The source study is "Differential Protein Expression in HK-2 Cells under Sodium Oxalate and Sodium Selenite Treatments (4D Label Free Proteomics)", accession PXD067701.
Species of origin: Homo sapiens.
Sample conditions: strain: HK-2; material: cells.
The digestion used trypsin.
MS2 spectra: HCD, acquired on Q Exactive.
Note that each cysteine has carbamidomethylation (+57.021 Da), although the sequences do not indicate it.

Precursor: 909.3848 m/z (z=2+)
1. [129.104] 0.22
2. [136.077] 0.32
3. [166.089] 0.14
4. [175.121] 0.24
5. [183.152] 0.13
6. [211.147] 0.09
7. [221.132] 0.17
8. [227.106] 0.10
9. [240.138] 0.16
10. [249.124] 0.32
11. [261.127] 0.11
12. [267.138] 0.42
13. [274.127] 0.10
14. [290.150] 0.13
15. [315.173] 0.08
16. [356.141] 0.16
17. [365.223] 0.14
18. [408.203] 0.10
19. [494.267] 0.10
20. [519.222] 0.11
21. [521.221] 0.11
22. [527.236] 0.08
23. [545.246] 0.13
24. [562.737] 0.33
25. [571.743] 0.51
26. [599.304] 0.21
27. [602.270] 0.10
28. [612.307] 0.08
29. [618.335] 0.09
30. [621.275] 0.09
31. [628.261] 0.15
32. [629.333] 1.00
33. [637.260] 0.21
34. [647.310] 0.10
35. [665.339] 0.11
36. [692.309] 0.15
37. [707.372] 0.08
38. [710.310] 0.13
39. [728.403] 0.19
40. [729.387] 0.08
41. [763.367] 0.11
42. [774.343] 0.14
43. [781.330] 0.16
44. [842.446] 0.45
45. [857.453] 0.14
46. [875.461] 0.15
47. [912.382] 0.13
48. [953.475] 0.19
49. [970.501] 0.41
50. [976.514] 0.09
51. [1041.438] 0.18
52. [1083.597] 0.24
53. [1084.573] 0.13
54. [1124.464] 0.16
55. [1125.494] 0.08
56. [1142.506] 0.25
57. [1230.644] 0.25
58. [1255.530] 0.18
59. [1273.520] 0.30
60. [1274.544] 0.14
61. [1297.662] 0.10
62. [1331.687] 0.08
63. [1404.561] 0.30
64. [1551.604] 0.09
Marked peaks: 166.089 -> y1, 267.138 -> y2, 545.246 -> y4, 710.310 -> b6, 781.330 -> b7, 912.382 -> b8, 1041.438 -> b9, 521.221 -> b9²⁺, 571.743 -> b10²⁺, 1273.520 -> b11, 637.260 -> b11²⁺, 1404.561 -> b12, 249.124 -> y2-H2O, 527.236 -> y4-H2O, 1124.464 -> b10-H2O, 562.737 -> b10-H2O²⁺, 628.261 -> b11-H2O²⁺
Interpretation: PSQMEHAMETMMFTF, very high
PTMs: none
Theoretical neutral mass: 1816.7293 Da
Backbone bonds with an ion: 9 of 14
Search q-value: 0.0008
Protein: Protein S100-A10 (S100A10, P60903)
Location: 2-16
Organism: Homo sapiens
Observed mass: 1816.755 Da
Peptide ends: one end was not made by the enzyme
Residues whose order the peaks leave open: P1-H6